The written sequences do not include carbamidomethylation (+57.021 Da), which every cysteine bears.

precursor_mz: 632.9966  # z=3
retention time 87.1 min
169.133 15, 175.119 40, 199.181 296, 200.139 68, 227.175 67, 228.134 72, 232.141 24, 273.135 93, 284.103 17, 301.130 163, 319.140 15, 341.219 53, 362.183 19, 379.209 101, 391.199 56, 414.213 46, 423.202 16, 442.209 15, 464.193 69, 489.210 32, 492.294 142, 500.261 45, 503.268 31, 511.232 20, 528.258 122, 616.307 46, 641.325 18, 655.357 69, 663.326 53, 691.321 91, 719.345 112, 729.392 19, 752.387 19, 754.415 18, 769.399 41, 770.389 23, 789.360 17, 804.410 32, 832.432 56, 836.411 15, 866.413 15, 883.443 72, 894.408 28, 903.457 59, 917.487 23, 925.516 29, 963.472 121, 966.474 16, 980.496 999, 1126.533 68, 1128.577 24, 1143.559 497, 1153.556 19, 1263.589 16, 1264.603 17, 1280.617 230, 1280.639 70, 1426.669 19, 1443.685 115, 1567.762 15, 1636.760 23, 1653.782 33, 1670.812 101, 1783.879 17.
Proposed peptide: LINLYHYPNNYLFGR
Probability: 0.99
Mods: none; Monoisotopic mass: 1895.9683 Da; Bond coverage: 14 of 14; Source protein: Uncharacterized protein (g.29678, A0A1B6ENC0); Position in protein: 31-45; Neutral mass: 1895.968 Da; Residues the ladder does not order: none
Ion assignments: y1 (175.119); a2 (199.181); internal-IN-CO (200.139); b2 (227.175); internal-IN (228.134); y2 (232.141); internal-YH-CO (273.135); internal-YH (301.130); b3 (341.219); y3-NH3 (362.183); y3 (379.209); internal-NLY (391.199); internal-LYH (414.213); internal-YHY (464.193); internal-YPNN (489.210); y4 (492.294); internal-NLYH (528.258); y5 (655.357); y6 (769.399); y7-NH3 (866.413); y7 (883.443); b7 (917.487); y8-NH3 (963.472); y8 (980.496); y9-NH3 (1126.533); b9 (1128.577); y9 (1143.559); y10-NH3 (1263.589); y10-NH3 iso1 (1264.603); y10 (1280.617); y11 (1443.685); y13-NH3 (1653.782); y13 (1670.812); y14 (1783.879)

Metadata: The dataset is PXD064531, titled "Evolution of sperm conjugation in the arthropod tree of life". The sample: organism: Cuerna striata; material: spermatostyles (pooled from several males); extract: SDS-PAGE gel slice, in-gel tryptic digest; fraction: gel slice 3. The digesting enzyme was trypsin. The data come from Orbitrap Fusion Lumos.